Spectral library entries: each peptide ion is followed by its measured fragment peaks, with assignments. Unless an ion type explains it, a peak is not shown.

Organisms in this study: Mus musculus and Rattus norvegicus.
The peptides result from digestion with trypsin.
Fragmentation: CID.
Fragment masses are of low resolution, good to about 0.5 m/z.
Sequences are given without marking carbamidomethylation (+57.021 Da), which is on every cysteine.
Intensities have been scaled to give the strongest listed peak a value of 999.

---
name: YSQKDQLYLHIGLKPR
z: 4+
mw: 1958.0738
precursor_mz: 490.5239
mz_values: [223.16, 251.06, 342.39, 400.41, 410.85, 432.38, 467.44, 527.85, 549.05, 570.57, 599.60, 605.57, 683.51, 684.46, 727.21, 750.40, 791.30]
intensity_values: [50, 43, 44, 23, 111, 49, 146, 108, 458, 335, 999, 139, 57, 16, 56, 28, 30]
label: ["a2", "b2", "y6^2", "y3", "y7^2", "b7^2", "y8^2", "y13^3", "y9^2", "b9^2 or y5", "y15^3", "y10^2", "y6", "y6+i", "y12^2", "b6", "y13^2"]
ID confidence: 99%